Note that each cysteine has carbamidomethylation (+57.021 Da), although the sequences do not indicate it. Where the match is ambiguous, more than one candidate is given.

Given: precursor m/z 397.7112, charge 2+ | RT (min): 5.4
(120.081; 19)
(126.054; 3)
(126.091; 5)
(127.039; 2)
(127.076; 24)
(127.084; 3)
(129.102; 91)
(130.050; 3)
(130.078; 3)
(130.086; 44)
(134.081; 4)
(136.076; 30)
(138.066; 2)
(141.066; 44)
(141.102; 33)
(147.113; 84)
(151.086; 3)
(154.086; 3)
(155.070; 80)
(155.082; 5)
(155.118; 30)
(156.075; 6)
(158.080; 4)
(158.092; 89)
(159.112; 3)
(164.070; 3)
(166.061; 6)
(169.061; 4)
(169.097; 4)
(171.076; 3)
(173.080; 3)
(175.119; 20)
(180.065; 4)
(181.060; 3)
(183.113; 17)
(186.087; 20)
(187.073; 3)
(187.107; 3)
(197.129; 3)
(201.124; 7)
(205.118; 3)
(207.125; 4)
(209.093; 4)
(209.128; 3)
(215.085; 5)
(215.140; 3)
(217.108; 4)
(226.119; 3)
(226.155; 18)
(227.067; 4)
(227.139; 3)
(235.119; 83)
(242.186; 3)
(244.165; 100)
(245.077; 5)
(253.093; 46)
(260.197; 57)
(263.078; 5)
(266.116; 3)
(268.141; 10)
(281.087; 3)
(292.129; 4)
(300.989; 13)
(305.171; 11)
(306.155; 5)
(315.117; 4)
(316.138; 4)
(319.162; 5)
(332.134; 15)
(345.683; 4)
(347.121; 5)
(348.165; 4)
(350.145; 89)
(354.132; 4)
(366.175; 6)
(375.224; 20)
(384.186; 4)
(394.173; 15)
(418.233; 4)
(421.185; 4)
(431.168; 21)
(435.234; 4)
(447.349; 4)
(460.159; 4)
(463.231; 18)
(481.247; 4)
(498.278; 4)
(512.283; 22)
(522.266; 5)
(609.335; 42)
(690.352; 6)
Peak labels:
y1 +K: 147.113
y2 +I: 260.197
y3 +D: 375.224
y4 +H: 512.283
y5 +P: 609.335
y5^2: 305.171
b2 +NA: 186.087
y1-H2O: 129.102
y1-NH3: 130.086
y2-H2O: 242.186
b2-NH3: 169.061
b3-NH3: 266.116
a2: 158.092
internal APH: 306.155
internal PHD: 350.145
internal HDI: 366.175
internal APHD: 421.185
internal PHDI: 463.231
Top candidate: NAPHDIK (prob. 95%)
Theoretical neutral mass: 793.4083 Da
Share of listed intensity explained: 42%
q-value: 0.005
Neutral mass: 793.408 Da
Peptide ends: one end was not made by the enzyme
Order not fixed by the main ion series: N1-A2

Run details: Organism of origin: Arabidopsis thaliana. Protease used: trypsin. The instrument was Q Exactive HF, and the fragmentation method was HCD.